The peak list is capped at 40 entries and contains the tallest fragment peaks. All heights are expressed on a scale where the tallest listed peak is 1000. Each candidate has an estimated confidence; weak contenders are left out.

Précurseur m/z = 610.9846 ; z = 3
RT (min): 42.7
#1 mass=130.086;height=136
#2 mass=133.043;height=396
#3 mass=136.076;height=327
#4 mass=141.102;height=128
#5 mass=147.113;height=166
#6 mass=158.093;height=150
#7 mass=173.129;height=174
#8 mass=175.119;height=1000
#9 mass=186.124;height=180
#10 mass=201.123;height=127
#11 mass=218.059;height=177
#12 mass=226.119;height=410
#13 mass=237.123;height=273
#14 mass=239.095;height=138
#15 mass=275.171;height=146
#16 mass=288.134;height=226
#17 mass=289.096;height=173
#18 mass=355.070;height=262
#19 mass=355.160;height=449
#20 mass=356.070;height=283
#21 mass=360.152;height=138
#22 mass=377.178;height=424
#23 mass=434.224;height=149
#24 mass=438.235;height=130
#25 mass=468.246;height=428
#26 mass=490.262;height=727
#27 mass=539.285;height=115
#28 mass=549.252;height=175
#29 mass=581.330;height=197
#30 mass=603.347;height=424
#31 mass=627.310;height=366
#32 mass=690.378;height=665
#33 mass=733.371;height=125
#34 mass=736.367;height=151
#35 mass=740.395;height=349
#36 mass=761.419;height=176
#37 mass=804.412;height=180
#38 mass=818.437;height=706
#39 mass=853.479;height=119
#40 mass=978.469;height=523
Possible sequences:
  (+57.02)-KSPQELLC(+57.02)GASLISDR - 80%
  K(+57.02)SPQELLC(+57.02)GASLISDR - 5%
The fragments leave the site open.
Observed mass: 1829.932 Da
Peak identities for the leading candidate:
#1 mass=130.086;height=136 unknown
#2 mass=133.043;height=396 immonium C(cam)
#3 mass=136.076;height=327 unknown
#4 mass=141.102;height=128 unknown
#5 mass=147.113;height=166 unknown
#6 mass=158.093;height=150 y1-NH3
#7 mass=173.129;height=174 internal SL-CO
#8 mass=175.119;height=1000 y1
#9 mass=186.124;height=180 b1
#10 mass=201.123;height=127 internal SL
#11 mass=218.059;height=177 internal C(+57.02)G
#12 mass=226.119;height=410 internal PQ
#13 mass=237.123;height=273 y4-NH3^2+
#14 mass=239.095;height=138 unknown
#15 mass=275.171;height=146 unknown
#16 mass=288.134;height=226 unknown
#17 mass=289.096;height=173 internal C(+57.02)GA
#18 mass=355.070;height=262 unknown
#19 mass=355.160;height=449 internal PQE
#20 mass=356.070;height=283 unknown
#21 mass=360.152;height=138 y3-NH3
#22 mass=377.178;height=424 y3
#23 mass=434.224;height=149 unknown
#24 mass=438.235;height=130 unknown
#25 mass=468.246;height=428 internal PQEL
#26 mass=490.262;height=727 y4
#27 mass=539.285;height=115 unknown
#28 mass=549.252;height=175 unknown
#29 mass=581.330;height=197 internal PQELL
#30 mass=603.347;height=424 y5
#31 mass=627.310;height=366 b5
#32 mass=690.378;height=665 y6
#33 mass=733.371;height=125 unknown
#34 mass=736.367;height=151 unknown
#35 mass=740.395;height=349 b6
#36 mass=761.419;height=176 y7
#37 mass=804.412;height=180 unknown
#38 mass=818.437;height=706 y8
#39 mass=853.479;height=119 b7
#40 mass=978.469;height=523 y9

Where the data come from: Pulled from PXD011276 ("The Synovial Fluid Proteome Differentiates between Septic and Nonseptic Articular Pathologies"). Sampled organism(s): Equus caballus. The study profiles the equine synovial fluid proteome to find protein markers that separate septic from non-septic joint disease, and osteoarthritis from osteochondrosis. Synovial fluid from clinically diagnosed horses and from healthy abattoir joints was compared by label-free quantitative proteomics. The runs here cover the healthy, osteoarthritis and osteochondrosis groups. The sample: material: synovial fluid; health: osteochondrosis; extract: ProteoMiner low-abundance protein enrichment, on-bead tryptic digest. Proteins were proteolysed with trypsin. The spectra were recorded on Q Exactive.